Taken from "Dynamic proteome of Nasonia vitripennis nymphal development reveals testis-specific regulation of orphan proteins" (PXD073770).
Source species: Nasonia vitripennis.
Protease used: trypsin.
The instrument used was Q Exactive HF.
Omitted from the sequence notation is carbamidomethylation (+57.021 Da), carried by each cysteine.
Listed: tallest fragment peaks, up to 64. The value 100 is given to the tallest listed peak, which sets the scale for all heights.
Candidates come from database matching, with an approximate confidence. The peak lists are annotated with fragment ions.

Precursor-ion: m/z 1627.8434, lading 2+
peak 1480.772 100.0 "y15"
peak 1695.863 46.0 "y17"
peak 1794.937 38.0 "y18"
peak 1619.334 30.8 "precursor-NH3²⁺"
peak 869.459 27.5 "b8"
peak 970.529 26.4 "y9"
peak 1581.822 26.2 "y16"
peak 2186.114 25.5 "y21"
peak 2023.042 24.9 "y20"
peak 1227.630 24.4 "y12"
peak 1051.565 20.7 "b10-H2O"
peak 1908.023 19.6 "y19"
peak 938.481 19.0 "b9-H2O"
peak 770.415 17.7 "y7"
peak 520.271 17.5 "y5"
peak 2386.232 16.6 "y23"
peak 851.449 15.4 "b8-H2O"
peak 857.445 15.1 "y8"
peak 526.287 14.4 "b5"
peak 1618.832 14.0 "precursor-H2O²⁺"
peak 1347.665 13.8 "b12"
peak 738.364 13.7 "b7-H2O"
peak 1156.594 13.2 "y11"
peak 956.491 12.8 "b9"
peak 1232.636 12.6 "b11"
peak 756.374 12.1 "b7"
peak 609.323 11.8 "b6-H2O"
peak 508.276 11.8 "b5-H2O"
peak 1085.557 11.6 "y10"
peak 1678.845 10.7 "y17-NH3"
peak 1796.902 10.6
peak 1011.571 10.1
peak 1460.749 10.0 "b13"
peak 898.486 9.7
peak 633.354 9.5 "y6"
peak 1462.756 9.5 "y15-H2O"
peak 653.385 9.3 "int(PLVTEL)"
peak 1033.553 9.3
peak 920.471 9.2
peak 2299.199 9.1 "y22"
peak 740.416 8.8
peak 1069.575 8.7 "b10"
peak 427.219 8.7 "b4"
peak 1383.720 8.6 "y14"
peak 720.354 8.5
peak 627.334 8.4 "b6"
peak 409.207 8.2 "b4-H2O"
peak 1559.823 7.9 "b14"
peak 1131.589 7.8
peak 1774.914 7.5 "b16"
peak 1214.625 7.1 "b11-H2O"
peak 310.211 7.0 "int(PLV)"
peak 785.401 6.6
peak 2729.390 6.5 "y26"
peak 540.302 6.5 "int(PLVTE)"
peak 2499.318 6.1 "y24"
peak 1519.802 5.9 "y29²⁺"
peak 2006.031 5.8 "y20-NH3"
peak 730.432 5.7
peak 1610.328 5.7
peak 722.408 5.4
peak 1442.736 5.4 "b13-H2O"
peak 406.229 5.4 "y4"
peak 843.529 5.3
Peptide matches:
* ESPLVTELSLYDIVNTPGVAADLSHINTASK	0.99
Backbone bonds with an ion: 24 of 30
Source protein: Malate dehydrogenase (A0A7M7Q803)
Protein positions: 49-79
Residues the ladder does not order: E1-S2, P3-L4, G18-V19, T28-K31